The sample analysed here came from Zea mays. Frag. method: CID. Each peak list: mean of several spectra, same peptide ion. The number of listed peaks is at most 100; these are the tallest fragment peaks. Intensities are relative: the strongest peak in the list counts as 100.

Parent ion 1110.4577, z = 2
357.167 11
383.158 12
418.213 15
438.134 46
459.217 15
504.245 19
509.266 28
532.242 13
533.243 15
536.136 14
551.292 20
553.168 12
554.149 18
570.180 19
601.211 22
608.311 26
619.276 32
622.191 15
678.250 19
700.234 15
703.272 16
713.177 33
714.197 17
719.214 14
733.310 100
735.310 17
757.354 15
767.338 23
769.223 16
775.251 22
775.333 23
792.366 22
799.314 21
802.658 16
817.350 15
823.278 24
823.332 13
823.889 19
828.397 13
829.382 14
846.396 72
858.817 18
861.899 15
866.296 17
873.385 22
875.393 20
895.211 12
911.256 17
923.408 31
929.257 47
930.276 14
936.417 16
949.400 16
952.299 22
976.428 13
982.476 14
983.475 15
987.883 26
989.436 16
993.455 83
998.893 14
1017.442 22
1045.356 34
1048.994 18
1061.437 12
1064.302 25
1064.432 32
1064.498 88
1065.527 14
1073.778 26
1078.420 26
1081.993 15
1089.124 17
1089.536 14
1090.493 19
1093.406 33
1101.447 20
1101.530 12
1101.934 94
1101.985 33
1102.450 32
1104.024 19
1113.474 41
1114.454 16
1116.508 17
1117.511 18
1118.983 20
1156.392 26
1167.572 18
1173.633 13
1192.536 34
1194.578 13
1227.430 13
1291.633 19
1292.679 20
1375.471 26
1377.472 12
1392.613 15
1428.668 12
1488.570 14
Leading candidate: C(+57.02)YNDC(+57.02)SEVQAFLNSDQNR (confidence 99%)
PTMs: carbamidomethylation on C1 and carbamidomethylation on C5
Chemical formula: C89H134N28O35S2
Matched intensity: 37%
Bonds covered: 11 of 17
Stretches of unproven order: C1-N3, S6-E7, D15-R18
Ions assigned: 357.167 internal-EVQ; 438.134 b3; 532.242 y4; 536.136 b4-17; 553.168 b4; 619.276 y5; 713.177 b5; 733.310 y6; 828.397 y7-18; 829.382 y7-17; 846.396 y7; 911.256 b7-18; 929.257 b7; 930.276 b7 13C; 976.428 y8-17; 993.455 y8; 1064.498 y9; 1101.447 p-18^2; 1101.934 p-17^2; 1102.450 p-17^2 13C; 1156.392 b9; 1192.536 y10; 1227.430 b10; 1291.633 y11